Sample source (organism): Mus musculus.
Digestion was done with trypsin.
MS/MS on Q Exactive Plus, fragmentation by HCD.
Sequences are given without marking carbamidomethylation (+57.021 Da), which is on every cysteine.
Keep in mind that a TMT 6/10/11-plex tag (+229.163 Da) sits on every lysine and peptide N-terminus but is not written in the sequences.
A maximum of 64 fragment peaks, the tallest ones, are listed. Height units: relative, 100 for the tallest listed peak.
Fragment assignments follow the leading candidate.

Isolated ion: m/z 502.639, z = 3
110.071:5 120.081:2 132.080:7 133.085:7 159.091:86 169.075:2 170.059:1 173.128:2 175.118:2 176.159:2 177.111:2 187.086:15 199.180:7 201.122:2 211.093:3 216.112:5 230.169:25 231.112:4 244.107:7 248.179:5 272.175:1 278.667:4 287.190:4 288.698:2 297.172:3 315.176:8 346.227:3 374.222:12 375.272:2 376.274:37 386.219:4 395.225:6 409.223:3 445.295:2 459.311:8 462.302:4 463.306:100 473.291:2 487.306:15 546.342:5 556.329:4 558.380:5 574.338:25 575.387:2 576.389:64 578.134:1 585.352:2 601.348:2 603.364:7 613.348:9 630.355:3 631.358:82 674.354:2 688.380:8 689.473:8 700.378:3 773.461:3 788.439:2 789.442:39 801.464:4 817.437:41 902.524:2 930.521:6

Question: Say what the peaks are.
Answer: 376.274 y1, 463.306 y2, 576.389 y3, 288.698 y3^2, 689.473 y4, 287.190 b1, 374.222 b2, 487.306 b3, 574.338 b4, 631.358 b5, 817.437 b6, 930.521 b7, 445.295 y2-H2O, 558.380 y3-H2O, 556.329 b4-H2O, 613.348 b5-H2O, 346.227 a2, 459.311 a3, 546.342 a4, 603.364 a5, 789.442 a6, 902.524 a7, 173.128 int(SL-CO), 201.122 int(SL), 216.112 int(GW-CO), 244.107 int(GW), 159.091 imm W, 230.169 tag ion

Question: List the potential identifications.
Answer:
1) GSLSGWILSK: firm